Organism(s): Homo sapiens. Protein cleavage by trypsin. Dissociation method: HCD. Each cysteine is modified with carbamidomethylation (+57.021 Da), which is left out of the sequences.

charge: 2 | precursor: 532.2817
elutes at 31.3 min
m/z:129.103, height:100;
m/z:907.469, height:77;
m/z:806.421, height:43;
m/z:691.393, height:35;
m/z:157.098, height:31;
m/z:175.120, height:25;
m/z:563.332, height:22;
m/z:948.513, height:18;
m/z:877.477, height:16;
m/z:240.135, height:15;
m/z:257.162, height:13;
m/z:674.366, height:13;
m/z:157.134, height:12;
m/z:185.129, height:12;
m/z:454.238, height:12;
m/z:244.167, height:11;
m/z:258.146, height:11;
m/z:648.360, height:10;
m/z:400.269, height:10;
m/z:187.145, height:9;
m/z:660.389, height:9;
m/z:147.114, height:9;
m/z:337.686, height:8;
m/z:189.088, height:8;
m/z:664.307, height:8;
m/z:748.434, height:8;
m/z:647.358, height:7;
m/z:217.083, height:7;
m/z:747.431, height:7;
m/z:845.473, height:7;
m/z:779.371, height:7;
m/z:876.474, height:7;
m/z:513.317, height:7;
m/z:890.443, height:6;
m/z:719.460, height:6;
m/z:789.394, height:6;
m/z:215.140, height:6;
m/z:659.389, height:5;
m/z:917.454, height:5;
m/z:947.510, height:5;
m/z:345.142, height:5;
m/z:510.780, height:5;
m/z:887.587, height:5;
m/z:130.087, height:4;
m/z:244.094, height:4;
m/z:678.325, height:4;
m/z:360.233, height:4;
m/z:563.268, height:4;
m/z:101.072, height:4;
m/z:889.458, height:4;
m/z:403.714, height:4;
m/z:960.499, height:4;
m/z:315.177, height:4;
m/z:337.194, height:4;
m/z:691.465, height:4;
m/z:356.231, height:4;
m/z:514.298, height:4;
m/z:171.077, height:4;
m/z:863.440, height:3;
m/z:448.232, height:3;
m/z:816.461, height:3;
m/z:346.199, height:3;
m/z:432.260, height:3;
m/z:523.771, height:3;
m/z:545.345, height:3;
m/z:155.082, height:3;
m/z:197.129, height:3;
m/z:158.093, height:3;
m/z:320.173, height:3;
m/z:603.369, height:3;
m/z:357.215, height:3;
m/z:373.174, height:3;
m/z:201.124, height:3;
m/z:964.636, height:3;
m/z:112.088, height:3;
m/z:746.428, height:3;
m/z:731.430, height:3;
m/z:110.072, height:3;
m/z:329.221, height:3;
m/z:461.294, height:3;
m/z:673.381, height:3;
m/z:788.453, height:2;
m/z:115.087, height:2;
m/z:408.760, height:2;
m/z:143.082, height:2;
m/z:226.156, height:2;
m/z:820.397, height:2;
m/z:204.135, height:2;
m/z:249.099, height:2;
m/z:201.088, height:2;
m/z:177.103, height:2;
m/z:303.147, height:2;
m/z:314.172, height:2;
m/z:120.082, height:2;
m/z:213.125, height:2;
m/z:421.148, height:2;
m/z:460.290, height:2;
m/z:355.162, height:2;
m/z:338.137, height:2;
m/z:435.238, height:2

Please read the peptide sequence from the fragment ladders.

Precursor: m/z 532.2817; charge: 2+; neutral mass: 1062.549 Da.

y series, C-terminal end first, starting from the mass of water plus a proton (19.018):
y1 147.114: +128.096 = K
y2 244.167: +97.053 = P
y3 400.269: +156.102 = R
y4 563.332: +163.063 = Y
y5 691.393: +128.061 = Q
y6 806.421: +115.028 = D
y7 907.469: +101.048 = T
Intact peptide (MH+) less the final y ion: 156.09 = a gap, perhaps R, or G + V

b ions, from the N-terminus, starting at a proton (1.007):
b? 157.098: +156.091 = a gap, perhaps R, or G + V
b? 258.146: +101.048 = T
b? 373.174: +115.028 = D
b? 820.397: +447.223 = unidentified residues
b? 917.454: +97.057 = P
Interval from the last b ion to the full peptide (MH+ less H2O): 128.09 = K

So far the sequence reads [156.091 Da]TDQYRPK, with masses in place of the unread parts.

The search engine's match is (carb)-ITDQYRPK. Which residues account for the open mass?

156.091 = (carb)-I (calculated 156.090)
Whole peptide: calculated 1062.546 Da, measured 1062.549.

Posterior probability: 0.99
Peak identities: 101.07 is immonium Q; 112.09 is immonium R-NH3; 129.10 is a1; 130.09 is y1-NH3; 147.11 is y1; 157.10 is b1; 189.09 is internal TD-CO; 217.08 is internal TD; 226.16 is y2-H2O; 240.14 is b2-H2O; 244.09 is internal DQ; 244.17 is y2; 258.15 is b2; 320.17 is internal YR; 337.69 is y5-NH3++; 345.14 is internal TDQ; 346.20 is y5++; 355.16 is b3-H2O; 373.17 is b3; 400.27 is y3; 403.71 is y6++; 448.23 is internal QYR; 454.24 is y7++; 523.77 is prec-NH3++; 563.33 is y4; 674.37 is y5-NH3; 691.39 is y5; 789.39 is y6-NH3; 806.42 is y6; 820.40 is b6; 889.46 is y7-H2O; 890.44 is y7-NH3; 907.47 is y7; 917.45 is b7